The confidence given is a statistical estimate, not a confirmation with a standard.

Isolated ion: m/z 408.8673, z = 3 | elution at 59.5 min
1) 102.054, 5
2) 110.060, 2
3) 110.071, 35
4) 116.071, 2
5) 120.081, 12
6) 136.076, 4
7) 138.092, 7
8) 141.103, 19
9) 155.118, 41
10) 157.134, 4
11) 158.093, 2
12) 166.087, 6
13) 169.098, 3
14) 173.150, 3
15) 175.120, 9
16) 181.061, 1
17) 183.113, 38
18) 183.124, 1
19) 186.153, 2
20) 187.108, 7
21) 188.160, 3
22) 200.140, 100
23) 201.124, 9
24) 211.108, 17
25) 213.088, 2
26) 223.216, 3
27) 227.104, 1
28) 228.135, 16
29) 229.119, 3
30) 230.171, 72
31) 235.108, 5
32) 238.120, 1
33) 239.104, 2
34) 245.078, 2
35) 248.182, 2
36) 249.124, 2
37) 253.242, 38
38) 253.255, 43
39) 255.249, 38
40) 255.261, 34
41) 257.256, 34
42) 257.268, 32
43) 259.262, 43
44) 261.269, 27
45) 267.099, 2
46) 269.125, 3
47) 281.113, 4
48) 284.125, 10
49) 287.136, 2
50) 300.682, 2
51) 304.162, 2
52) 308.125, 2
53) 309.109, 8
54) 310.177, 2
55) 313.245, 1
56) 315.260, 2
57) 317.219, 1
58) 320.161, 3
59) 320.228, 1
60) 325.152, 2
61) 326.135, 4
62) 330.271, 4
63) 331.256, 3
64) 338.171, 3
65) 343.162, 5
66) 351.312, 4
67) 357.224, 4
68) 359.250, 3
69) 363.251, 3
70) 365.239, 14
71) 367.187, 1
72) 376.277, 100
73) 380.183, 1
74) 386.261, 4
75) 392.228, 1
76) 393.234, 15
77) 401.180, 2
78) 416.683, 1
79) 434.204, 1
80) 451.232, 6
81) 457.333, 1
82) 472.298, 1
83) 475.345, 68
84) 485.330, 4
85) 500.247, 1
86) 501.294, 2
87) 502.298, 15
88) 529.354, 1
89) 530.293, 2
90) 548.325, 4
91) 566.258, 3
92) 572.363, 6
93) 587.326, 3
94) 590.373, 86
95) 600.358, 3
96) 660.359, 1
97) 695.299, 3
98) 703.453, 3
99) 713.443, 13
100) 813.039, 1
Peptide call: (+229.16)-YHEDFER [high]
Molecular formula: C52[13C]4H78N13[15N]O17 | Calculated mass: 1223.5774 Da | Matched intensity: 17% | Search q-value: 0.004 | Organism: Mytilus galloprovincialis | Residues whose order the peaks leave open: none
Peak labels: [(102.05, "immonium E"), (110.07, "immonium H"), (120.08, "immonium F"), (136.08, "immonium Y"), (158.09, "y1-NH3"), (175.12, "y1"), (230.17, "cleaved tag"), (287.14, "y2-NH3"), (304.16, "y2"), (365.24, "a1"), (393.23, "b1"), (416.68, "y6 2+"), (434.20, "y3-NH3"), (451.23, "y3"), (502.30, "a2"), (530.29, "b2"), (566.26, "y4"), (695.30, "y5")]

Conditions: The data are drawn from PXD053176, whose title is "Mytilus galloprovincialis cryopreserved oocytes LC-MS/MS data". The sample comes from Mytilus galloprovincialis. Experimental condition: material: oocytes; multiplexed conditions: seawater control, DMSO 1.5 M, ethylene glycol 1.5 M, each cryoprotectant with flash freezing or monitored slow freezing; fraction: 1. Protein digestion was performed with trypsin. Spectra were acquired on LTQ Orbitrap Elite.